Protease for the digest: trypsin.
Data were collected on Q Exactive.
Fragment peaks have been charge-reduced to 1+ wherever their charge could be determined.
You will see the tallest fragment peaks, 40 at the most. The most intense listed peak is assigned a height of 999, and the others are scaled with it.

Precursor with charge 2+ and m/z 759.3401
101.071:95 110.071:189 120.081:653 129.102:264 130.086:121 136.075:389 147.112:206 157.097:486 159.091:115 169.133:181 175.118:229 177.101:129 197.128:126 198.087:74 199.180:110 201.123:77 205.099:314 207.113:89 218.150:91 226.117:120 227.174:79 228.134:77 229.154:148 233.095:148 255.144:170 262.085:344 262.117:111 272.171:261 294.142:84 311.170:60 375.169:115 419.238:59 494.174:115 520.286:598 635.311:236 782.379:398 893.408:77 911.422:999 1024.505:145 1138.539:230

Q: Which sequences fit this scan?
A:
- TMM[Oxidation]NIEFDTFPR	0.99

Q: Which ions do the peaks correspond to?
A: y1 at 175.12, y2 at 272.17, y3 at 419.24, y4 at 520.29, y5 at 635.31, y6 at 782.38, y7 at 911.42, y8 at 1024.51, y9 at 1138.54, b2 at 233.10, b4 at 494.17, y2-NH3 at 255.14, y7-H2O at 893.41, a2 at 205.10, internal-NI at 228.13, internal-M[Oxidation]N at 262.09, internal-M[Oxidation]NI at 375.17, immonium F at 120.08

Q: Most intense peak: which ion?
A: Identity of m/z 911.422: y7 - the last 7 residues (EFDTFPR), charge 1+.

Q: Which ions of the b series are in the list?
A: b2 and b4.